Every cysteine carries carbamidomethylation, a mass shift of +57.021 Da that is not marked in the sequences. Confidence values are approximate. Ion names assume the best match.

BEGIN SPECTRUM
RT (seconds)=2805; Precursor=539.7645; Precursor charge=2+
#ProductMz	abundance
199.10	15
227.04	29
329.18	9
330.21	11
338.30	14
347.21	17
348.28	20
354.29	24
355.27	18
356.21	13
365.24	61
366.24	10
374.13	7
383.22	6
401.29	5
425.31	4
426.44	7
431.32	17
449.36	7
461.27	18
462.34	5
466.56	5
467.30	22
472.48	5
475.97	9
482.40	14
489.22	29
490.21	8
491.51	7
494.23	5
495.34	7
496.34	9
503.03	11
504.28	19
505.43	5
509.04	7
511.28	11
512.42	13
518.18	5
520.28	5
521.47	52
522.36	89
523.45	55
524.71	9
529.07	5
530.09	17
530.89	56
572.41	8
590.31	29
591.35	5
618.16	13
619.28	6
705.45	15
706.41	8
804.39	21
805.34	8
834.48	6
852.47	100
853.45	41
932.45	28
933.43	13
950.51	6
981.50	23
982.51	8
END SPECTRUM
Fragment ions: {"y3 +WKK": 461.27, "y4 +E": 590.31, "y5 +D": 705.45, "y6 +F": 852.47, "y7 +E": 981.50, "y7²⁺": 491.51, "b2 +PE": 227.04, "b3 +F": 374.13, "b4 +D": 489.22, "b5 +E": 618.16, "b6 +W": 804.39, "b7 +K": 932.45, "y4-H2O": 572.41, "y6-H2O": 834.48, "a2": 199.10, "p-H2O²⁺": 530.89, "y3 isotope": 462.34, "b4 isotope": 490.21, "y4 isotope": 591.35, "b5 isotope": 619.28, "y5 isotope": 706.41, "b6 isotope": 805.34, "y6 isotope": 853.45, "b7 isotope": 933.43, "y7 isotope": 982.51}
Best match: PEFDEWKK
Probability: 99%
Theoretical neutral mass: 1077.5131 Da | Matched intensity: 45% | Backbone bonds with an ion: 7 of 7 | Protein: DNA topoisomerase 2-beta (TOP2B, Q02880) | Position in protein: 614-621 | Organism: Homo sapiens | Cleavage: one end was not made by the enzyme | Order not shown by the fragments: none

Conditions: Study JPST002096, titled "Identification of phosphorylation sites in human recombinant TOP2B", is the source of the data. Derived from Homo sapiens. The study asks how ERK1 and ERK2 regulate TOP2B during immediate early gene transcription. Recombinant deubiquitinated human TOP2B purified from HEK293 cells was phosphorylated in vitro by ERK1 or ERK2 forms, or given kinase storage buffer only, and the TOP2B gel band was analysed to map phosphorylation sites. Sample details: strain: HEK293 (protein source); material: recombinant deubiquitinated TOP2B protein, gel band; treatment: ERK2 kinase; method: nano C18 LC-MS/MS, LTQ-Orbitrap Velos Pro, CID top-10. For digestion, trypsin was used. Fragmentation was done with CID. MS2 resolution: low (0.5 m/z tolerance).